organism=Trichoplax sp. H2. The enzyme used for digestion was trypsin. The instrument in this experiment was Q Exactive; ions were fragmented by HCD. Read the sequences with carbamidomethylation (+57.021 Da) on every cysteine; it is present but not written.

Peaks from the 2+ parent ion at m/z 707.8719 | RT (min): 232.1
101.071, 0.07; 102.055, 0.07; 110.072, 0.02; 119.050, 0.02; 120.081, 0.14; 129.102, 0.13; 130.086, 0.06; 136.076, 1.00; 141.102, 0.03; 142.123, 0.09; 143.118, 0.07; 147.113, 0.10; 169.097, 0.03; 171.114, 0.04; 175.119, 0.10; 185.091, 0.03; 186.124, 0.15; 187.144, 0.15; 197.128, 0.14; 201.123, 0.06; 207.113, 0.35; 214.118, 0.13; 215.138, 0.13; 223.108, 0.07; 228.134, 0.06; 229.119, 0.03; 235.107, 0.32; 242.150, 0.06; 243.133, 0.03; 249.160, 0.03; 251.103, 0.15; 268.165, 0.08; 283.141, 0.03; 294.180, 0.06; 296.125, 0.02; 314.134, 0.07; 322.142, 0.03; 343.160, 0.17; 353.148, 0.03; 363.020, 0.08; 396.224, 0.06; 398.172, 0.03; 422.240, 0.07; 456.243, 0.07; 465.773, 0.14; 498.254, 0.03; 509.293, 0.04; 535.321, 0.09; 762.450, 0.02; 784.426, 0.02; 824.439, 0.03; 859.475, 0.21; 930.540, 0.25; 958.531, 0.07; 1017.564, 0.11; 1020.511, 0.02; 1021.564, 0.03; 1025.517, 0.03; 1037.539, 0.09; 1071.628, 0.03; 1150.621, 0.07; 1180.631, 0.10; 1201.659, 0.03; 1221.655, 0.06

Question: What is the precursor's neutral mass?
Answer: The value is 1413.729 Da, the product of (m/z − 1.00728) and 2.

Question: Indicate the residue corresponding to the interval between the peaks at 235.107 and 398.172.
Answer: The difference is 163.065, which corresponds to tyrosine (Y), residue mass 163.063.

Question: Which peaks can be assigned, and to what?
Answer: 147.113 (y1), 294.180 (y2), 422.240 (y3), 535.321 (y4), 762.450 (y6), 930.540 (y8), 465.773 (y8^2), 1017.564 (y9), 509.293 (y9^2), 1180.631 (y10), 235.107 (b2), 398.172 (b3), 129.102 (y1-18), 130.086 (y1-17), 207.113 (a2), 141.102 (internal PA-28), 169.097 (internal PA), 185.091 (internal SP), 223.108 (internal YS-28), 228.134 (internal NI), 242.150 (internal IQ), 251.103 (internal YS), 283.141 (internal PAN), 322.142 (internal AYS), 396.224 (internal PANI), 101.071 (Imm-Q), 120.081 (Imm-F), 136.076 (Imm-Y)

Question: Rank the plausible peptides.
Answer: YAYSPANIIQFK (confidence 99%)

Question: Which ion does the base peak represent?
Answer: The signal at m/z 136.076 is annotated Imm-Y: the immonium ion of tyrosine.